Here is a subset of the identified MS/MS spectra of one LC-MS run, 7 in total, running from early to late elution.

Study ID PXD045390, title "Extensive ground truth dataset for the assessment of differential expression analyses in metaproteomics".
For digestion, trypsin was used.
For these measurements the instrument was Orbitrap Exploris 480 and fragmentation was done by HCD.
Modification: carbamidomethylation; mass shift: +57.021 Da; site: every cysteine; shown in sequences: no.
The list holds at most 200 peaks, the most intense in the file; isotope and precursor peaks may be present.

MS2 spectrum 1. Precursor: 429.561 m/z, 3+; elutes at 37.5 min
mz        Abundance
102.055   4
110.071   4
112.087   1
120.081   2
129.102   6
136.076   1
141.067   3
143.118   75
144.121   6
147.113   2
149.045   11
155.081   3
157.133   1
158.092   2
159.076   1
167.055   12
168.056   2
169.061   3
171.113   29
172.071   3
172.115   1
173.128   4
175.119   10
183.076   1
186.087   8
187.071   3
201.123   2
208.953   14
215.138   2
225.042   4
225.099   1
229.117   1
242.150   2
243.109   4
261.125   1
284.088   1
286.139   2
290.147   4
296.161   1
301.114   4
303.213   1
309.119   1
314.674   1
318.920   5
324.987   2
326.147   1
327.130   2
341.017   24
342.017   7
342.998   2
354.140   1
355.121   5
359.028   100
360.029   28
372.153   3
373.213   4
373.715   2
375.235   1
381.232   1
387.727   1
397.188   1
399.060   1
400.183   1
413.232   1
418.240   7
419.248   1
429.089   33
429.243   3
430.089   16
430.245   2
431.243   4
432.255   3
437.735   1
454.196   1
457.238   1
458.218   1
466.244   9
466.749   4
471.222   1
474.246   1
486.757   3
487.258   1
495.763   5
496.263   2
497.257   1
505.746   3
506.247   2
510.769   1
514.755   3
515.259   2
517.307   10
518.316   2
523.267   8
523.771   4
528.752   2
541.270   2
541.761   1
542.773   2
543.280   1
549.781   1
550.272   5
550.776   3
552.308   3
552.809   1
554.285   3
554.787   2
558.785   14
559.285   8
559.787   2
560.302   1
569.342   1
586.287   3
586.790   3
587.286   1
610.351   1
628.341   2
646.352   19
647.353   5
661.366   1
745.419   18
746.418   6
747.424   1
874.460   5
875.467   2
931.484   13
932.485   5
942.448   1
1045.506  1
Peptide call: AVANGEVEVKDR
Probability: 0.99
Also possible: none found
Measured neutral mass: 1285.661 Da
Matched peaks: 102.055: immonium E, 112.087: immonium R-NH3, 143.118: a2, 144.121: a2 isotope, 158.092: y1-NH3, 159.076: internal GE-CO, 169.061: internal GE-H2O, 171.113: b2, 172.071: internal NG, 172.115: b2 isotope, 175.119: y1, 186.087: internal AN, 187.071: internal GE, 201.123: internal EV-CO, 229.117: internal EV, 242.150: b3, 243.109: internal ANG, 286.139: internal GEV, 290.147: y2, 301.114: internal NGE, 314.674: y5-H2O++, 372.153: internal ANGE, 373.213: y6++, 373.715: y6++ isotope, 400.183: internal NGEV, 418.240: y3, 419.248: y3 isotope, 437.735: y7++, 457.238: y8-H2O++, 466.244: y8++, 466.749: y8++ isotope, 514.755: y9-NH3++, 515.259: y9-NH3++ isotope, 517.307: y4, 518.316: y4 isotope, 523.267: y9++, 523.771: y9++ isotope, 549.781: y10-H2O++, 550.272: y10-NH3++, 550.776: y10-NH3++ isotope, 558.785: y10++, 559.285: y10++ isotope, 559.787: y10++ 2nd isotope, 628.341: y5-H2O, 646.352: y5, 647.353: y5 isotope, 745.419: y6, 746.418: y6 isotope, 747.424: y6 2nd isotope, 874.460: y7, 875.467: y7 isotope, 931.484: y8, 932.485: y8 isotope

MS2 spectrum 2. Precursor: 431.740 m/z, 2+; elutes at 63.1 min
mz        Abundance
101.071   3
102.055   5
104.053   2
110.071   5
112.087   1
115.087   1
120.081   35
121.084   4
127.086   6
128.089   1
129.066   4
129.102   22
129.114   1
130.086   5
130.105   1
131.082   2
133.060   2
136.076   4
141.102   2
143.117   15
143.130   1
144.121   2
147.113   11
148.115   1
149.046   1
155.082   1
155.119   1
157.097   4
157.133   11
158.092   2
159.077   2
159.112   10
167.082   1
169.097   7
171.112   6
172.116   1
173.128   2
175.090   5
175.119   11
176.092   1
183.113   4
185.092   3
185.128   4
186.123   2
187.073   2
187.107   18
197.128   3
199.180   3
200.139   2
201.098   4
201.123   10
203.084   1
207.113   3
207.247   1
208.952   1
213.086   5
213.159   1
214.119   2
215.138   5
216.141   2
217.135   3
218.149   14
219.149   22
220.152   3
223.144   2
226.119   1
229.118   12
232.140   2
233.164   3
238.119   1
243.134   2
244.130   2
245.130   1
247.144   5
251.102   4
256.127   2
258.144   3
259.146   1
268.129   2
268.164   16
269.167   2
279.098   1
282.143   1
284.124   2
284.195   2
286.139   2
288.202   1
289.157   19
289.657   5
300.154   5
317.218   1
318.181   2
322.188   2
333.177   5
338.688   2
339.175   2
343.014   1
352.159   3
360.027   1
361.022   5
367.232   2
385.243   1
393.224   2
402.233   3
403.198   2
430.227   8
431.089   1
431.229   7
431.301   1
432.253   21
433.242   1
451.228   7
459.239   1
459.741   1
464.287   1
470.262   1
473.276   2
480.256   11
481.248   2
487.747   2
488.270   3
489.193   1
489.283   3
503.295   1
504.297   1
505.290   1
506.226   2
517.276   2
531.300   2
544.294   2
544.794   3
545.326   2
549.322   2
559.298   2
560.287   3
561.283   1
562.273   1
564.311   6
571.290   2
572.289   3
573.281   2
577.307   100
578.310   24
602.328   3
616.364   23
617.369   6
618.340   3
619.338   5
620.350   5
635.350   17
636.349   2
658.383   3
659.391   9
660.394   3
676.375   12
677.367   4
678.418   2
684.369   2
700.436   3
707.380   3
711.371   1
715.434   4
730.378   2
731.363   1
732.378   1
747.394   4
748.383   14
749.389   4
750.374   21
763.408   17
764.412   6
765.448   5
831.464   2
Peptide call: VSVPSAFR
Probability: 0.99
Also possible: none found
Measured neutral mass: 861.465 Da
Matched peaks: 112.087: immonium R-NH3, 120.081: immonium F, 121.084: immonium F isotope, 129.114: immonium R, 158.092: y1-NH3, 159.112: a2, 169.097: b2-H2O, 175.119: y1, 187.107: b2, 238.119: internal PSA-H2O, 256.127: internal PSA, 268.164: b3-H2O, 269.167: b3-H2O isotope, 289.157: y5++, 289.657: y5++ isotope, 322.188: y2, 338.688: y6++, 393.224: y3, 403.198: internal PSAF, 470.262: b5, 480.256: y4, 559.298: y5-H2O, 560.287: y5-NH3, 577.307: y5, 578.310: y5 isotope, 676.375: y6, 763.408: y7, 764.412: y7 isotope
Likely also present: FVAIVGEK, charge 2, m/z 431.76; its peaks: 147.113: y1, 247.144: b2, 318.181: b3, 333.177: y3, 545.326: y5, 616.364: y6, 715.434: y7

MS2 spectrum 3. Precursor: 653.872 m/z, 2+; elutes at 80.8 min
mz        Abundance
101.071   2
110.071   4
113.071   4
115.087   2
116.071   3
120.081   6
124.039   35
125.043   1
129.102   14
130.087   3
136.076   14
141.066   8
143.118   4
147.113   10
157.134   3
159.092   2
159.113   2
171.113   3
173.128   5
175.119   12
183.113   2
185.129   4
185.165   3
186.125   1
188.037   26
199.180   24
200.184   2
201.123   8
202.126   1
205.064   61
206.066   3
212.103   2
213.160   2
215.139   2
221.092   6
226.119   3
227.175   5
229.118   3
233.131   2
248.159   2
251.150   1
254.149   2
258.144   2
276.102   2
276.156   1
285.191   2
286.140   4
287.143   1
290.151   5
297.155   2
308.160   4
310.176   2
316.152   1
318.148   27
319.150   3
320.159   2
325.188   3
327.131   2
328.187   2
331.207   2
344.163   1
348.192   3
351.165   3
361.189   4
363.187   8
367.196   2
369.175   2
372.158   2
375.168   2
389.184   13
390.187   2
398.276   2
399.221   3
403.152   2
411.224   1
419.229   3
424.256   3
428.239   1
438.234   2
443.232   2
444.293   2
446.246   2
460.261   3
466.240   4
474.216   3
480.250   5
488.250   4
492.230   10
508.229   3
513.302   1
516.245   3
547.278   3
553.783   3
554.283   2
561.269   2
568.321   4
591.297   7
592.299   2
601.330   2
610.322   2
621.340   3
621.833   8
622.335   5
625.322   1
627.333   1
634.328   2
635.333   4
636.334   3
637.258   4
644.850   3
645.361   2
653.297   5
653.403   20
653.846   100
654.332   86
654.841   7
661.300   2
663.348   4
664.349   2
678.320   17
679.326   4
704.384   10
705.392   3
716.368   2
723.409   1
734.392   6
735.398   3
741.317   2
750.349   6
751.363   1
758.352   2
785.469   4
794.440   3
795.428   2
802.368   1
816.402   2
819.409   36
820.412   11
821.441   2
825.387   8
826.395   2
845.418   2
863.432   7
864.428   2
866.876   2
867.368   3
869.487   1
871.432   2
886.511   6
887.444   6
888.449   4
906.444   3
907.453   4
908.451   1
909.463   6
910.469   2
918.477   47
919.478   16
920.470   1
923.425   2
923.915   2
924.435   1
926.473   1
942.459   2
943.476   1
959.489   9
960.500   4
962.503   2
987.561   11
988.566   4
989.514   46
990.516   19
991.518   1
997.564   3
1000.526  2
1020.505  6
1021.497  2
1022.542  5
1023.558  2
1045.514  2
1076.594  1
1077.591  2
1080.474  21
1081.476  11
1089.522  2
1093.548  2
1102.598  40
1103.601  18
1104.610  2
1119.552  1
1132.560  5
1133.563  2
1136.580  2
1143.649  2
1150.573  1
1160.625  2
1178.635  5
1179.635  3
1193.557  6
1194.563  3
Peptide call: KGVLDALTAAGYK
Probability: 0.90
Also possible: none found
Measured neutral mass: 1305.729 Da
Matched peaks: 129.102: y1-H2O, 130.087: y1-NH3, 136.076: immonium Y, 147.113: y1, 186.125: b2, 285.191: b3, 310.176: y2, 367.196: y3, 398.276: b4, 438.234: y4, 513.302: b5, 610.322: y6, 645.361: precursor-NH3++, 723.409: y7, 794.440: y8, 909.463: y9, 910.469: y9 isotope, 997.564: b11, 1022.542: y10, 1160.625: b12, 1178.635: y12, 1179.635: y12 isotope
Likely also present: GM(ox)LAVDLVESEK, charge 2, m/z 653.83; its peaks: 205.064: b2, 276.156: y2, 318.148: b3, 363.187: y3, 389.184: b4, 488.250: b5, 492.230: y4, 591.297: y5, 704.384: y6, 819.409: y7, 918.477: y8, 989.514: y9, 1102.598: y10

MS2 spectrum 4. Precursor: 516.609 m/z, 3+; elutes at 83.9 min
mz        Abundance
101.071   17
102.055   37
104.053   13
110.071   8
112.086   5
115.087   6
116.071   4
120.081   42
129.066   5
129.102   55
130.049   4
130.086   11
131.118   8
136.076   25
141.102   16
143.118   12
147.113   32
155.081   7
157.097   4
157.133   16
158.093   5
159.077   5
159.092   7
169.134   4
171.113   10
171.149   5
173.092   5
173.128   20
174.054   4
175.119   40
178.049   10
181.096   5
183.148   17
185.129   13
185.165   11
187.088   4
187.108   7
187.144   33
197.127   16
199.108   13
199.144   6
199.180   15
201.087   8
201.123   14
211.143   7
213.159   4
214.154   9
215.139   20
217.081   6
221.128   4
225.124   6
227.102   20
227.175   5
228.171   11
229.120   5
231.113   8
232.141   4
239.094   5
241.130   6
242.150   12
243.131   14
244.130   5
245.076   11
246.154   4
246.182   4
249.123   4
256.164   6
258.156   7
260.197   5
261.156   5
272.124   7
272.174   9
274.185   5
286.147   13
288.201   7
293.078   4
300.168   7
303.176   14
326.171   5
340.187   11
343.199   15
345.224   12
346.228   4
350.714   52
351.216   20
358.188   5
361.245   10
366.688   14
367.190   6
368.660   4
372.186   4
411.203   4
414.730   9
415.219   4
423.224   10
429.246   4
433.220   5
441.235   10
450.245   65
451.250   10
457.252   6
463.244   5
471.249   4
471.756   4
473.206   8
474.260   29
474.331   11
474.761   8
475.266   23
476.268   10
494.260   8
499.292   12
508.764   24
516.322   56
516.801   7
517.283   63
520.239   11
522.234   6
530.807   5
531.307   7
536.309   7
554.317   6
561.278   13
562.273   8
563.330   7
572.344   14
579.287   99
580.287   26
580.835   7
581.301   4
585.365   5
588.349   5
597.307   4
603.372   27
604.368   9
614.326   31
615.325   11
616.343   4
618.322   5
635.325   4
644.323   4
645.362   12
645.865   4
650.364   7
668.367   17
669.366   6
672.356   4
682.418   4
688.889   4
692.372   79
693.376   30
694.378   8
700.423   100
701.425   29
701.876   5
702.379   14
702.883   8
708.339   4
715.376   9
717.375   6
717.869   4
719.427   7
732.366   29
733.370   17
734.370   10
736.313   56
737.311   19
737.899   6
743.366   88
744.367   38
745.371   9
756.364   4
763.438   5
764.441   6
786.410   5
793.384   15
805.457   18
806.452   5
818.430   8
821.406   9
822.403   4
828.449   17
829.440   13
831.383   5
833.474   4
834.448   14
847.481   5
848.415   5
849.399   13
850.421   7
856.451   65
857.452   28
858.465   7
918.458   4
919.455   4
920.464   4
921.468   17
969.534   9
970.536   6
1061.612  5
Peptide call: TRLQDELLEFQR
Probability: 0.99
Also possible: none found
Measured neutral mass: 1546.805 Da
Matched peaks: 101.071: immonium Q, 102.055: immonium E, 112.086: immonium R-NH3, 120.081: immonium F, 158.093: y1-NH3, 175.119: y1, 241.130: b2-NH3, 258.156: b2, 286.147: y2-NH3, 303.176: y2, 372.186: b6++, 433.220: y3-NH3, 450.245: y3, 451.250: y3 isotope, 499.292: b4, 561.278: y4-H2O, 579.287: y4, 580.287: y4 isotope, 614.326: b5, 615.325: b5 isotope, 692.372: y5, 693.376: y5 isotope, 694.378: y5 2nd isotope, 715.376: y11-NH3++, 743.366: b6, 744.367: b6 isotope, 745.371: b6 2nd isotope, 805.457: y6, 856.451: b7, 857.452: b7 isotope, 969.534: b8, 970.536: b8 isotope

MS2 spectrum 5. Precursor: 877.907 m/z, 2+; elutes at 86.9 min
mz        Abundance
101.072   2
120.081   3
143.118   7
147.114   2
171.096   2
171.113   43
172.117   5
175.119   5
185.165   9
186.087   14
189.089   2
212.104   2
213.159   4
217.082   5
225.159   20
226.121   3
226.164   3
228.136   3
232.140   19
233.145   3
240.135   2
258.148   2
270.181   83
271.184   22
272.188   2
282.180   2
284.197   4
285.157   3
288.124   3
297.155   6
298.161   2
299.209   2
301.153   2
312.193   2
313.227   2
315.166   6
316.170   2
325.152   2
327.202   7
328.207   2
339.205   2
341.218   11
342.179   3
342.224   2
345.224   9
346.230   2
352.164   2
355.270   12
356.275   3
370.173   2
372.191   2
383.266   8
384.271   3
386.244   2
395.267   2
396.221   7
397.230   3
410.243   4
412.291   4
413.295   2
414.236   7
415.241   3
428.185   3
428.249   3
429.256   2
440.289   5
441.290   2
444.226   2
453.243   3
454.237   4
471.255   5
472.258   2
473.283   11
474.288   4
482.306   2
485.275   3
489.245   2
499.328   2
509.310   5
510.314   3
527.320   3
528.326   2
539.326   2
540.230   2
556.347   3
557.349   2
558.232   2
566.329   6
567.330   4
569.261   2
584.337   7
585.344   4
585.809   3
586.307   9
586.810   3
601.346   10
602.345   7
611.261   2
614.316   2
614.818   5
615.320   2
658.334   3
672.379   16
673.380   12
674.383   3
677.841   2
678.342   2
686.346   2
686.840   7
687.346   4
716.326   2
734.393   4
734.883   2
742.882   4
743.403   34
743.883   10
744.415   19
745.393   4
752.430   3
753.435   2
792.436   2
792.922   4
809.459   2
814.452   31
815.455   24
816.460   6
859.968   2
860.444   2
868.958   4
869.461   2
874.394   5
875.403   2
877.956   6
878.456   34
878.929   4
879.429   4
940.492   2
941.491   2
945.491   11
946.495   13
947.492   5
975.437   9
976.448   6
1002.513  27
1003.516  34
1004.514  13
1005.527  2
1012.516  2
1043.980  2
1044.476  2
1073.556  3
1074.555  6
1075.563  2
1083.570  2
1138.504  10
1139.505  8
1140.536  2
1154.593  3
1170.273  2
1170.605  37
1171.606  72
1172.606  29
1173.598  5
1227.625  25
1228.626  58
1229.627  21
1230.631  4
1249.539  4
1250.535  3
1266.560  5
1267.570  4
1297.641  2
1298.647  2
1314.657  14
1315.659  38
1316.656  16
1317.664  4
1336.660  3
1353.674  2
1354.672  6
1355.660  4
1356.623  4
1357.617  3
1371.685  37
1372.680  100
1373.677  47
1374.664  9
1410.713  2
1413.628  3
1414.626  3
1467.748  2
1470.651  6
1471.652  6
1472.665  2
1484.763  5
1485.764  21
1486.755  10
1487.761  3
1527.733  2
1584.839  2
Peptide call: ANVGFQYTGTFDSGYK
Probability: 0.90
Also possible: none found
Protein's organism: Rhizobium johnstonii | Measured neutral mass: 1753.799 Da
Matched peaks: 101.072: immonium Q, 120.081: immonium F, 147.114: y1, 186.087: b2, 285.157: b3, 325.152: b4-NH3, 342.179: b4, 454.237: y4, 489.245: b5, 569.261: y5, 716.326: y6, 874.394: y8, 875.403: y8 isotope, 975.437: y9, 976.448: y9 isotope, 1138.504: y10, 1139.505: y10 isotope, 1249.539: y11-NH3, 1250.535: y11-NH3 isotope, 1266.560: y11, 1267.570: y11 isotope, 1413.628: y12, 1414.626: y12 isotope, 1470.651: y13, 1471.652: y13 isotope, 1472.665: y13 2nd isotope
Likely also present: VAVIGSGPAGMAAAQQLGR, charge 2, m/z 877.48; its peaks: 171.113: b2, 175.119: y1, 232.140: y2, 270.181: b3, 345.224: y3, 383.266: b4, 440.289: b5, 473.283: y4, 527.320: b6, 584.337: b7, 672.379: y6, 752.430: b9, 814.452: y8, 940.492: b11, 945.491: y9, 1002.513: y10, 1073.556: y11, 1170.605: y12, 1227.625: y13, 1314.657: y14, 1371.685: y15, 1484.763: y16

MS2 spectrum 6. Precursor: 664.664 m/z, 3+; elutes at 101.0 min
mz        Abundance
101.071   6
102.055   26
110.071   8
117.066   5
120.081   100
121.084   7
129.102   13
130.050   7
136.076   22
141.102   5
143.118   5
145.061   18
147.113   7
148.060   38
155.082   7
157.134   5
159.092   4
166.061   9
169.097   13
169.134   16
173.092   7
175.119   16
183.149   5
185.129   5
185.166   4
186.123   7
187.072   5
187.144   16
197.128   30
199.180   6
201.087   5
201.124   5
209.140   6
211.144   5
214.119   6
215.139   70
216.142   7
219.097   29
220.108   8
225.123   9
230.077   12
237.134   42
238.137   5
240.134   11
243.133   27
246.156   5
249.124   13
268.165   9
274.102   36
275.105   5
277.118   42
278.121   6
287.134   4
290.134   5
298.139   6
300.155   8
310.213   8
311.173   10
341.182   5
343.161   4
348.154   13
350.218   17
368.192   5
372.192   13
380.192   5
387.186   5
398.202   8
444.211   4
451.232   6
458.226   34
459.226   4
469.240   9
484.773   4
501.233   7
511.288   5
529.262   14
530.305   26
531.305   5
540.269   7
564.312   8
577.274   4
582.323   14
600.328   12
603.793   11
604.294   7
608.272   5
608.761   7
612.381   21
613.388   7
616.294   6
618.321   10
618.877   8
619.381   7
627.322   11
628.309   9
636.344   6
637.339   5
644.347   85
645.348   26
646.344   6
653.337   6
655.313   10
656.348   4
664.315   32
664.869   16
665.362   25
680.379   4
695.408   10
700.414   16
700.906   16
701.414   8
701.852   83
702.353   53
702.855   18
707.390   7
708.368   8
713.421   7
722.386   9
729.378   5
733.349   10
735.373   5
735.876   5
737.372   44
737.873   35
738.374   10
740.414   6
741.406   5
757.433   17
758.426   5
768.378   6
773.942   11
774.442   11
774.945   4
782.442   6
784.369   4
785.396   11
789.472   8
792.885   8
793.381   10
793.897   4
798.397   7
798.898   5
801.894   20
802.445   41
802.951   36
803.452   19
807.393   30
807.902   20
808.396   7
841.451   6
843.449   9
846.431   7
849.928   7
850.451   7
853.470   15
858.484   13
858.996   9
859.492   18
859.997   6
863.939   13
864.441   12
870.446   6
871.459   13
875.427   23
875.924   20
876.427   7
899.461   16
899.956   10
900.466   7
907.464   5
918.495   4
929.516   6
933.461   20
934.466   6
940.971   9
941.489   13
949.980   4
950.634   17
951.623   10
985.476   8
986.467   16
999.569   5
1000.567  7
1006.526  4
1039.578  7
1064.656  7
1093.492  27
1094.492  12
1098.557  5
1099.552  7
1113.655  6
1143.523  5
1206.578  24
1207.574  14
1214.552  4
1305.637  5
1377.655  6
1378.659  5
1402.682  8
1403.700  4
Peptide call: ELFEAPVLCSLDEERGK
Probability: 0.99
Also possible: none found
Protein's organism: Rhizobium johnstonii | Measured neutral mass: 1990.970 Da
Matched peaks: 102.055: a1, 120.081: immonium F, 121.084: immonium F isotope, 129.102: y1-H2O, 147.113: y1, 186.123: y2-H2O, 215.139: a2, 216.142: a2 isotope, 225.123: b2-H2O, 243.133: b2, 268.165: internal APV, 298.139: internal EAP, 310.213: internal PVL, 348.154: internal FEA, 372.192: b3-H2O, 458.226: y8-H2O++, 501.233: b4-H2O, 603.793: y10++, 604.294: y10++ isotope, 618.321: y5, 701.852: y12++, 702.353: y12++ isotope, 702.855: y12++ 2nd isotope, 733.349: y6, 737.372: y13++, 737.873: y13++ isotope, 738.374: y13++ 2nd isotope, 792.885: y14-H2O++, 793.381: y14-NH3++, 801.894: y14++, 846.431: y7, 875.427: y15++, 875.924: y15++ isotope, 876.427: y15++ 2nd isotope, 933.461: y8, 934.466: y8 isotope, 1093.492: y9, 1094.492: y9 isotope, 1206.578: y10, 1207.574: y10 isotope, 1305.637: y11
Likely also present: VHIYDLSQDRIESGLATINGNLAR, charge 4, m/z 664.60; its peaks: 175.119: y1, 237.134: b2, 246.156: y2, 350.218: b3, 530.305: y5, 628.309: b5, 644.347: y6, 757.433: y7, 858.484: y8, 929.516: y9

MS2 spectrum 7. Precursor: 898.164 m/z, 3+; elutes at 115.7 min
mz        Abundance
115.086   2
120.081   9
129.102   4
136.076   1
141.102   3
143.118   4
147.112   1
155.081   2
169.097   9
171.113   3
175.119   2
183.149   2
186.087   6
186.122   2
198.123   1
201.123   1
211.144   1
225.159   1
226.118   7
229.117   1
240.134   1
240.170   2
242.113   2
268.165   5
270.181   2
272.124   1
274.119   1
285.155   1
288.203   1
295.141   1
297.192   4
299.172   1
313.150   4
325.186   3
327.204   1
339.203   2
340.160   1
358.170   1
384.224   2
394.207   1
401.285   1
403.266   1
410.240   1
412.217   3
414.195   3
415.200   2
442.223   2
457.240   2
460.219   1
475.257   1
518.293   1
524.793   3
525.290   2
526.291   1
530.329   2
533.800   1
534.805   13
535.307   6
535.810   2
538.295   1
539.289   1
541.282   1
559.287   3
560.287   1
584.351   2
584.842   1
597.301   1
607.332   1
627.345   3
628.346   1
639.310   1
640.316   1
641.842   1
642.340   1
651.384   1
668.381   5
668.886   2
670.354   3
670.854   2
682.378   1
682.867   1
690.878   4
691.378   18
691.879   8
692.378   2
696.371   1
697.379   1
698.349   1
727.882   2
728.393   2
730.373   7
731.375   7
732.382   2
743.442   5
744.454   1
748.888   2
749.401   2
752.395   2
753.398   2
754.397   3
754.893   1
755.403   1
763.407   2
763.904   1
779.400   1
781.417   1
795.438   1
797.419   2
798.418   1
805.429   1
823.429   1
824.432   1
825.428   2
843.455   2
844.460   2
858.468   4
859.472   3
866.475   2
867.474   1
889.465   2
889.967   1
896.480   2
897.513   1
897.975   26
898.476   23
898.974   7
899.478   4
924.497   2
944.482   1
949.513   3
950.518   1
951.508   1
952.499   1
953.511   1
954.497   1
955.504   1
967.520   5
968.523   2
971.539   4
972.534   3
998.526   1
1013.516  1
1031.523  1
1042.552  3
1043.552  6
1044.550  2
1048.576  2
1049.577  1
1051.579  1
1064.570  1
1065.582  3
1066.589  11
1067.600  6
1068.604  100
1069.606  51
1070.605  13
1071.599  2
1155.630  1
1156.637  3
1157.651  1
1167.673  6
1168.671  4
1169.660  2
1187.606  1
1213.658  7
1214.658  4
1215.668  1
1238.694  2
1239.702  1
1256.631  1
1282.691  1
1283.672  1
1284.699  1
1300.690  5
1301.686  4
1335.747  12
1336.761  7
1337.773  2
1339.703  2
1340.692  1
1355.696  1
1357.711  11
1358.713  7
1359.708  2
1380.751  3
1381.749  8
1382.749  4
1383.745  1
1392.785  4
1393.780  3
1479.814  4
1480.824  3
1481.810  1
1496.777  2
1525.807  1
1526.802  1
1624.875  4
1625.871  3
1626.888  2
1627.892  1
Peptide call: GIVGDGKPAATVFSGPAVPLDNVEIIR
Probability: 0.99
Also possible: none found
Measured neutral mass: 2691.470 Da
Matched peaks: 120.081: immonium F, 141.102: internal PA-CO, 143.118: a2, 155.081: internal GP, 169.097: internal PA, 171.113: b2, 175.119: y1, 183.149: internal PL-CO, 186.122: internal GK, 201.123: internal TV, 211.144: internal PL, 226.118: internal GPA, 229.117: internal LD, 240.134: internal PAA, 242.113: internal SGP, 268.165: internal PAV, 270.181: b3, 272.124: internal VGD, 288.203: y2, 297.192: internal KPA, 313.150: internal SGPA, 325.186: internal GPAV, 327.204: b4, 358.170: internal GDGK, 401.285: y3, 475.257: b11-H2O++, 524.793: b12-H2O++, 525.290: b12-H2O++ isotope, 530.329: y4, 533.800: b12++, 534.805: y9++, 535.307: y9++ isotope, 535.810: y9++ 2nd isotope, 607.332: b13++, 627.345: b7, 628.346: b7 isotope, 641.842: b14-H2O++, 642.340: b14-NH3++, 668.381: y12++, 668.886: y12++ isotope, 670.354: b15-H2O++, 670.854: b15-H2O++ isotope, 727.882: b16++, 743.442: y6, 754.397: b17-H2O++, 754.893: b17-H2O++ isotope, 763.407: b17++, 763.904: b17++ isotope, 795.438: b9, 805.429: y15-NH3++, 858.468: y7, 859.472: y7 isotope, 866.475: b10, 867.474: b10 isotope, 949.513: y18++, 967.520: b11, 968.523: b11 isotope, 1048.576: b12-H2O, 1049.577: b12-H2O isotope, 1051.579: y9-NH3, 1066.589: b12, 1067.600: b12 isotope, 1068.604: y9, 1069.606: y9 isotope, 1070.605: y9 2nd isotope, 1167.673: y10, 1168.671: y10 isotope, 1213.658: b13, 1214.658: b13 isotope, 1215.668: b13 2nd isotope, 1283.672: b14-NH3, 1300.690: b14, 1301.686: b14 isotope, 1339.703: b15-H2O, 1357.711: b15, 1358.713: b15 isotope, 1359.708: b15 2nd isotope, 1392.785: y13, 1393.780: y13 isotope, 1479.814: y14, 1480.824: y14 isotope, 1525.807: b17, 1526.802: b17 isotope, 1624.875: b18, 1625.871: b18 isotope, 1626.888: b18 2nd isotope, 1627.892: b18 3rd isotope